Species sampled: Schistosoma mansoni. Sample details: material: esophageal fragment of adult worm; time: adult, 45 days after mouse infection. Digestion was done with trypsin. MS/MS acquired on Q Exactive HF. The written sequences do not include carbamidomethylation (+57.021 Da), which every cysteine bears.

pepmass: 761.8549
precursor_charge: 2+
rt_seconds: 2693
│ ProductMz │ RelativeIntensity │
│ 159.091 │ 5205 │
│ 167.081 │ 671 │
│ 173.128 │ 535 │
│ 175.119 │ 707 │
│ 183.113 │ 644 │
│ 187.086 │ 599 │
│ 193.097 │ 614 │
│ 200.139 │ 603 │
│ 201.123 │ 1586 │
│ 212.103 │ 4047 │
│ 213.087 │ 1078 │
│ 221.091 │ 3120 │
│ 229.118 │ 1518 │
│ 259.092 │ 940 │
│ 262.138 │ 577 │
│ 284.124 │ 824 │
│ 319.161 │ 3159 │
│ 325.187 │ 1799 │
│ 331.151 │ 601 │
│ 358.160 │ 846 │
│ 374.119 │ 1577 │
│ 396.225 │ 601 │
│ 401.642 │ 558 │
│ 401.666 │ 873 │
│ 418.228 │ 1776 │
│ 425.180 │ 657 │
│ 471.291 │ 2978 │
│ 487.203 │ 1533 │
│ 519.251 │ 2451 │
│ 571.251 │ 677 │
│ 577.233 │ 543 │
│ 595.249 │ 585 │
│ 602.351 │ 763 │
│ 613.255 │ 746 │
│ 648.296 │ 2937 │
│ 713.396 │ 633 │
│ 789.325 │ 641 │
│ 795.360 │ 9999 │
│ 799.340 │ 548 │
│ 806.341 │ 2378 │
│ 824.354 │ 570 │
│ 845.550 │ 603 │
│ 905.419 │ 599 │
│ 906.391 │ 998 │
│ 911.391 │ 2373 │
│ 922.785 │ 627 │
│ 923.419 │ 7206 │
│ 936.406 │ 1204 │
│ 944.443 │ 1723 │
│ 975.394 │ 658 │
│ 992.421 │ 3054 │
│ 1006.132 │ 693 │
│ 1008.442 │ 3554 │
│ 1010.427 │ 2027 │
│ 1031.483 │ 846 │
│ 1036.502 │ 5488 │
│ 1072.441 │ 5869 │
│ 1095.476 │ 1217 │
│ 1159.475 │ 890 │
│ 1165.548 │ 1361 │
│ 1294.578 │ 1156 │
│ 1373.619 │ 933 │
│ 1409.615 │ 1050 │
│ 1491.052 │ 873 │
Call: IDEELQFEQSER
Chance of being right: 0.99
Could also be: none in contention
Modified residues: none; Share of listed intensity explained: 37%; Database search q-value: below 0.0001; From protein: Putative mitochondria associated granulocyte macrophage csf signaling molecule (G4VF32); Residues whose order the peaks leave open: Q9-E11
Assigned peaks: 175.119 y1+, 519.251 y4+, 648.296 y5+, 795.360 y6+, 923.419 y7+, 1036.502 y8+, 1165.548 y9+, 1294.578 y10+, 1409.615 y11+, 229.118 b2+, 358.160 b3+, 487.203 b4+, 906.391 y7-NH3+, 201.123 a2+, 374.119 internal DEE
Probably mixed in: NPHSAESTWLSPDAM(ox)ANM(ox)YK (3+), giving 212.103 b2+, 571.251 y4+, 789.325 y6+, 824.354 b8+, 975.394 y8+, 1010.427 b9+, 1072.441 y9+, 1159.475 y10+